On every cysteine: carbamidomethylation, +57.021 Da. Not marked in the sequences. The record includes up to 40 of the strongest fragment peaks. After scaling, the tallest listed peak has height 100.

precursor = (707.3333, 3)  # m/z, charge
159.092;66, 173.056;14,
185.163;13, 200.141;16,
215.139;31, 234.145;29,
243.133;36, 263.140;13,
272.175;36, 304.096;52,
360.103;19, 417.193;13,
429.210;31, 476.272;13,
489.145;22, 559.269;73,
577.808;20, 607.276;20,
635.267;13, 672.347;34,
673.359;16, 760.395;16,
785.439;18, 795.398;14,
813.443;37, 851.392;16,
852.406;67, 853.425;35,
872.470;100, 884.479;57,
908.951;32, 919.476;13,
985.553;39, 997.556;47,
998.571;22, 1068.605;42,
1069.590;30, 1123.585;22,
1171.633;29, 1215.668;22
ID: DGMLDDEEFALASHLIESK
Reliability: confident, 99%
Mods: none
Elemental formula: C91H142N22O34S
Calculated mass: 2118.9780 Da
Error: +0.1 ppm
Explained intensity: 37%
Bonds covered: 10 of 18
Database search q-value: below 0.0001
Residues whose order the peaks leave open: D1-G2, D5-E8, S13-L15, I16-E17, S18-K19
Identified fragments: 234.145: y2; 476.272: y4; 813.443: y7; 884.479: y8; 997.556: y9; 1068.605: y10; 1215.668: y11; 852.406: y15++; 908.951: y16++; 173.056: b2; 304.096: b3; 360.103: int(DDE); 489.145: int(DDEE)

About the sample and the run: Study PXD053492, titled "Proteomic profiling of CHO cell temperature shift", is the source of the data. Species: Cricetulus griseus. Sample details: strain: CHO-K1 (monoclonal antibody producing); material: cells; medium: SFM-II; treatment: 37 °C (no shift). Digest: trypsin. The fragmentation method was HCD, and the measurements were made on Orbitrap Eclipse.